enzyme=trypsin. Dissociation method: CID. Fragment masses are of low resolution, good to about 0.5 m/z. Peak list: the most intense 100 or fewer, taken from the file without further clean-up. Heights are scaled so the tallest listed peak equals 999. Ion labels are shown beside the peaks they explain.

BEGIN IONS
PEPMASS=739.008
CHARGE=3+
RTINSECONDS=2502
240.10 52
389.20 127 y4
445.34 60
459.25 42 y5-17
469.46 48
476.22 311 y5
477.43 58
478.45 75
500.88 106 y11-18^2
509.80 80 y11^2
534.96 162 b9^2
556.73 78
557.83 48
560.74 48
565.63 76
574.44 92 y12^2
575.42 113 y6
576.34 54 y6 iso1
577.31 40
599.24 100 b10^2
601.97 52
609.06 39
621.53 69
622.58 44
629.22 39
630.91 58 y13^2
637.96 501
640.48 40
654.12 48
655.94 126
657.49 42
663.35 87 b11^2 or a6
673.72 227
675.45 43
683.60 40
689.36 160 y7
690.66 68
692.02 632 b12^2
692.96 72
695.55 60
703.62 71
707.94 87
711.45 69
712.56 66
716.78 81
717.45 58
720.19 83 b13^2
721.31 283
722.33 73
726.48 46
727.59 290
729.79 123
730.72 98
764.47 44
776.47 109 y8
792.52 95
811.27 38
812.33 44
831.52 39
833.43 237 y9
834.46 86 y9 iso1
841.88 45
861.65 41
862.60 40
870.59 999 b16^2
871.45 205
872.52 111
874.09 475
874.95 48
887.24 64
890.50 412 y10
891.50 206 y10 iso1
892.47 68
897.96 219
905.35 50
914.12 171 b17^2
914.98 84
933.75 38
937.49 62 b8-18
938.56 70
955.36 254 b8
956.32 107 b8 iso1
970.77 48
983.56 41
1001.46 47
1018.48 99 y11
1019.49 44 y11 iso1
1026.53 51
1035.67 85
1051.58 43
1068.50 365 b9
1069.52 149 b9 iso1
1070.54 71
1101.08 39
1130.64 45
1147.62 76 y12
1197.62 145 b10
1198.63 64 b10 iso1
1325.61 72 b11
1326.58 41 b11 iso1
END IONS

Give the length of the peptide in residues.
A total of 21 residues.

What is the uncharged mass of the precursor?
2214.002 Da [(m/z − 1.00728) × 3].

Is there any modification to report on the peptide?
No, there is none to report.

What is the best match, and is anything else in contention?
MPQGYNTYIEQGGSNVSGGQK - very strong, 99%

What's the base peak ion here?
m/z 870.59 is b16^2: the first 16 residues (MPQGYNTYIEQGGSNV), charge 2+.

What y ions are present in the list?
y4, y5, y6, y7, y8, y9, y10, y11, y12 and y13.

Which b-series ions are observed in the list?
b8, b9, b10, b11, b12, b13, b16 and b17.